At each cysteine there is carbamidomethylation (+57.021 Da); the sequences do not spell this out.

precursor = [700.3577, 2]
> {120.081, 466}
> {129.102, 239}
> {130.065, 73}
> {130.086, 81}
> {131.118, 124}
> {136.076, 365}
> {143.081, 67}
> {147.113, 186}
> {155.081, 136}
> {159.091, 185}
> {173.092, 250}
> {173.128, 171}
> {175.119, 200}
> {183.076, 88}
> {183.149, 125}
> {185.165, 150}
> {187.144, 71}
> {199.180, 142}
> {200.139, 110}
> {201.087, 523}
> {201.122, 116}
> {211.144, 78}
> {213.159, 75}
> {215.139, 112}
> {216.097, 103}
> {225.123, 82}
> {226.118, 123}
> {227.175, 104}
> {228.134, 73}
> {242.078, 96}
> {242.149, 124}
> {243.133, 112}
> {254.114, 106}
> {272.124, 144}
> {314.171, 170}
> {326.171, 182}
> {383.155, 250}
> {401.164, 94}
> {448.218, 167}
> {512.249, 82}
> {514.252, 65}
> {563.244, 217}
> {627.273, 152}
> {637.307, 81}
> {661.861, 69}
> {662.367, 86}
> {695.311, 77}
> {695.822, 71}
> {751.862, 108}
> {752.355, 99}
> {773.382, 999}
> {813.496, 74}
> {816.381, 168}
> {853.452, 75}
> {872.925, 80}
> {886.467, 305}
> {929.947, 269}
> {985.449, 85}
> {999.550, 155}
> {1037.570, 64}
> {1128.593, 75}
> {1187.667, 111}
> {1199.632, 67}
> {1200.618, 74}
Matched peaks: 129.10: y1-18, 130.09: y1-17, 143.08: AA internal, 147.11: y1, 159.09: imm. W, 173.09: a2, 183.08: b2-18, 183.15: LP-28 internal, 199.18: LL-28 internal, 201.09: b2, 211.14: LP internal, 215.14: EL-28 internal, 225.12: EL-18 internal, 227.18: LL internal, 243.13: EL internal, 254.11: b3-18, 272.12: b3, 314.17: AEL internal, 326.17: PID internal, 383.16: b4-18, 401.16: b4, 448.22: y3, 512.25: PIDW internal, 514.25: b5, 563.24: y4, 627.27: PIDWD internal, 773.38: y6, 886.47: y7, 999.55: y8, 1128.59: y9, 1199.63: y10
Sequence: EAAELLPIDWDK [confident]
PTMs: none
Calculated monoisotopic mass: 1398.7031 Da
Precursor mass error: -1.6 ppm
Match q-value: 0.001
Measured neutral mass: 1398.701 Da
Order not shown by the fragments: E1-A2, P7-I8, W10-D11

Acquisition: Protein digestion was performed with trypsin. Data were collected with HCD fragmentation on Q Exactive HF.